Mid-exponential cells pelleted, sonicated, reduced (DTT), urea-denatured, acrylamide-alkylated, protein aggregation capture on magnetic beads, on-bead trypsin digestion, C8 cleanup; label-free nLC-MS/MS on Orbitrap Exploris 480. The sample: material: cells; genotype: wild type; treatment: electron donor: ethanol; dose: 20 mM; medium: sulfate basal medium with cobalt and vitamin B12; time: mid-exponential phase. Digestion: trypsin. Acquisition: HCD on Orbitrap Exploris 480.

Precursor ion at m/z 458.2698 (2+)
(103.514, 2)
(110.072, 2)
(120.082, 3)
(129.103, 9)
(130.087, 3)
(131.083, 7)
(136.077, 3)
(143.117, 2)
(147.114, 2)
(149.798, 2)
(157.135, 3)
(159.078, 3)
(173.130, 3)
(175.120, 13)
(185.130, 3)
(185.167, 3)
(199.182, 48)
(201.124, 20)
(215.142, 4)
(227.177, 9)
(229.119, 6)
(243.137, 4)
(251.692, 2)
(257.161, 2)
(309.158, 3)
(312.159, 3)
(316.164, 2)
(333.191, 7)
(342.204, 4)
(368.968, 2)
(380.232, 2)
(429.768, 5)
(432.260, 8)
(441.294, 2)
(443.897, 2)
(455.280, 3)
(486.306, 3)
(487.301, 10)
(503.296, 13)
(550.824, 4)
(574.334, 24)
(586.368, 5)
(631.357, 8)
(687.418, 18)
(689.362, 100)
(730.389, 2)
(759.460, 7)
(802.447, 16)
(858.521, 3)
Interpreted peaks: 131.083 (AS-CO internal) | 159.078 (AS internal) | 175.120 (y(1)) | 199.182 (a(2)) | 201.124 (ID-CO internal) | 227.177 (b(2)) | 229.119 (ID internal) | 316.164 (y(3)-NH3) | 333.191 (y(3)) | 342.204 (b(3)) | 432.260 (y(4)) | 503.296 (y(5)) | 574.334 (y(6)) | 689.362 (y(7)) | 802.447 (y(8))
Rank 1: IIDAAVASR
P(correct): 99%
Competing matches: nothing close
Elemental formula: C39H70N12O13
Calculated mass: 914.5185 Da
Precursor error: +7.1 ppm
Explained intensity: 68%
Backbone bonds with an ion: 7 of 8
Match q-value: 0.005
Observed mass: 914.525 Da
Order taken from the database: A7-S8